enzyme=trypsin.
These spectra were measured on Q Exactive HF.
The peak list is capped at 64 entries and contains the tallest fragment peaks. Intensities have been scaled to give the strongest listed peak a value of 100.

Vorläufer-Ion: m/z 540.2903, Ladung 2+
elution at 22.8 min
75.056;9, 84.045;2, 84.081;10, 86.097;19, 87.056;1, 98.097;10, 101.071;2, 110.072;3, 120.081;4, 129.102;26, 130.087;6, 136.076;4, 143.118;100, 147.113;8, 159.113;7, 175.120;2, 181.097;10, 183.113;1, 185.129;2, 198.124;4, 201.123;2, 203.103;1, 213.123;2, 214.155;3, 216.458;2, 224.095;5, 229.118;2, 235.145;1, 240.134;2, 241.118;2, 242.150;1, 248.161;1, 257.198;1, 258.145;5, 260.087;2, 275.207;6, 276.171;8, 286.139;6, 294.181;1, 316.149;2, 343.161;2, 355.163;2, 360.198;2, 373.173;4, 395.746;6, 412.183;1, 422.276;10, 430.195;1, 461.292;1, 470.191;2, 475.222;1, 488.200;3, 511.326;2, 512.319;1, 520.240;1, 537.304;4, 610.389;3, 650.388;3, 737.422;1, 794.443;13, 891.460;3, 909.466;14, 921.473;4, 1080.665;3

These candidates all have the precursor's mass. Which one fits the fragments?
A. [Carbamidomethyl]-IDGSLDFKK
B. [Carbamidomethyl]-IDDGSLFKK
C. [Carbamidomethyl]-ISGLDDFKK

Option A: [Carbamidomethyl]-IDGSLDFKK.

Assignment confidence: very likely
Peaks accounted for: {"a(1)": 143.118, "y(1)-H2O": 129.102, "immonium L/I": 86.097, "y(8)": 909.466, "y(7)": 794.443, "immonium K-NH3": 84.081, "y(3)": 422.276, "y(1)": 147.113, "int. FK": 276.171, "y(1)-NH3": 130.087, "b(2)": 286.139, "y(2)": 275.207, "a(2)": 258.145, "y(4)": 537.304, "int. DGSL": 373.173, "immonium F": 120.081, "y(8)-H2O": 891.460, "y(5)": 650.388, "b(3)": 343.161, "int. DGS": 260.087, "int. SL": 201.123, "int. LD": 229.118, "int. SLD": 316.149, "b(4)-H2O": 412.183, "y(6)": 737.422, "int. SL-H2O": 183.113, "y(2)-H2O": 257.198, "b(4)": 430.195}